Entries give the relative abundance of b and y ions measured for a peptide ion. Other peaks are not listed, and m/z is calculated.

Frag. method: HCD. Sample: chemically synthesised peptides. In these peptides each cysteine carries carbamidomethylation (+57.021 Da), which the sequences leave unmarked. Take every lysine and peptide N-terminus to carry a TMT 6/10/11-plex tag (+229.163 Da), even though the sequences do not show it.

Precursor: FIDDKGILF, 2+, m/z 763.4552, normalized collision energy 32
  166.086 3.0 = y1
  279.170 4.0 = y2
  490.323 7.0 = b2
  539.321 14.0 = b5²⁺
  567.832 22.0 = b6²⁺
  605.350 57.0 = b3
  624.374 100.0 = b7²⁺
  680.916 91.0 = b8²⁺
  720.377 64.0 = b4
  806.534 62.0 = y5
  921.561 45.0 = y6
  1036.588 12.0 = y7

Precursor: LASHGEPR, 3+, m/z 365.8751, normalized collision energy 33
  175.119 29.0 = y1
  272.172 100.0 = y2
  298.151 20.0 = y5²⁺
  319.695 23.0 = b4²⁺
  343.254 25.0 = b1
  348.206 16.0 = b5²⁺
  401.214 5.0 = y3
  412.727 14.0 = b6²⁺
  414.291 45.0 = b2
  458.236 87.0 = y4
  501.323 77.0 = b3
  595.295 7.0 = y5
  753.364 5.0 = y7

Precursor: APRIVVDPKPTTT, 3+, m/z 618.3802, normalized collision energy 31
  277.684 2.0 = b3²⁺
  301.207 1.0 = b1
  419.214 3.0 = y4
  433.295 1.0 = b6²⁺
  490.808 100.0 = b7²⁺
  717.964 2.0 = b9²⁺
  873.524 16.0 = y6
  980.609 2.0 = b7

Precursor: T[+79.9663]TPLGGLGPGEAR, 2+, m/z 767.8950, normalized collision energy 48
  175.119 84.0 = y1
  246.156 100.0 = y2
  375.199 4.0 = y3
  411.184 13.0 = b1
  529.273 21.0 = y5
  586.294 21.0 = y6
  722.369 2.0 = b4
  779.390 2.0 = b5
  813.421 25.0 = y9
  836.412 2.0 = b6
  926.505 13.0 = y10
  1006.517 4.0 = b8
  1023.558 23.0 = y11
  1124.606 4.0 = y12

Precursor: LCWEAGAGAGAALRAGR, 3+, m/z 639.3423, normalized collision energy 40
  175.119 100.0 = y1
  232.140 10.0 = y2
  286.685 4.0 = y5²⁺
  303.178 27.0 = y3
  343.254 48.0 = b1
  357.722 4.0 = y7²⁺
  421.751 6.0 = y9²⁺
  450.262 11.0 = y10²⁺
  485.781 8.0 = y11²⁺
  503.285 75.0 = b2
  514.291 21.0 = y12²⁺
  549.810 46.0 = y13²⁺
  572.363 5.0 = y5
  614.331 13.0 = y14²⁺
  643.400 8.0 = y6
  689.364 59.0 = b3
  707.371 27.0 = y15²⁺
  771.458 21.0 = y8
  787.386 38.0 = y16²⁺
  807.425 6.0 = b14²⁺
  818.407 68.0 = b4
  842.495 10.0 = y9
  871.454 29.0 = b16²⁺
  889.444 22.0 = b5
  899.517 15.0 = y10
  946.465 47.0 = b6
  1017.503 12.0 = b7
  1027.576 14.0 = y12
  1074.524 22.0 = b8
  1098.613 14.0 = y13
  1227.655 8.0 = y14

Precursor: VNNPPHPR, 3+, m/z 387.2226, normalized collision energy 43
  175.119 55.0 = y1
  272.172 88.0 = y2
  329.239 59.0 = b1
  409.231 28.0 = y3
  443.282 100.0 = b2
  506.283 69.0 = y4
  557.324 39.0 = b3
  603.336 15.0 = y5

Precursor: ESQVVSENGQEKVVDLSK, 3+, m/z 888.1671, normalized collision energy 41
  359.213 53.0 = b1
  376.276 35.0 = y1
  446.245 30.0 = b2
  463.308 31.0 = y2
  574.303 100.0 = b3
  576.392 71.0 = y3
  623.910 12.0 = y7²⁺
  673.372 72.0 = b4
  688.432 4.0 = y8²⁺
  691.419 32.0 = y4
  772.440 40.0 = b5
  780.972 3.0 = y10²⁺
  790.487 26.0 = y5
  837.993 4.0 = y11²⁺
  859.472 12.0 = b6
  887.473 18.0 = b12²⁺
  889.556 17.0 = y6
  937.007 7.0 = b13²⁺
  946.030 5.0 = y13²⁺
  986.541 3.0 = b14²⁺
  988.515 10.0 = b7
  995.565 6.0 = y14²⁺
  1044.055 11.0 = b15²⁺
  1102.558 9.0 = b8
  1159.579 4.0 = b9
  1287.638 4.0 = b10
  1416.680 4.0 = b11

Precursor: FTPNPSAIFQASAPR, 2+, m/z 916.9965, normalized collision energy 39
  175.119 8.0 = y1
  272.172 18.0 = y2
  343.209 8.0 = y3
  377.239 100.0 = b1
  430.241 9.0 = y4
  478.286 83.0 = b2
  501.278 9.0 = y5
  572.809 2.0 = y11²⁺
  575.339 1.0 = b3
  629.337 8.0 = y6
  689.382 30.0 = b4
  728.881 1.0 = y14²⁺
  776.405 15.0 = y7
  873.467 7.0 = b6
  889.489 8.0 = y8
  944.504 20.0 = b7
  960.526 9.0 = y9
  1047.558 6.0 = y10
  1057.588 11.0 = b8
  1144.611 40.0 = y11
  1204.656 5.0 = b9
  1258.654 9.0 = y12
  1332.715 2.0 = b10
  1355.707 83.0 = y13
  1403.752 2.0 = b11
  1456.754 16.0 = y14
  1490.784 2.0 = b12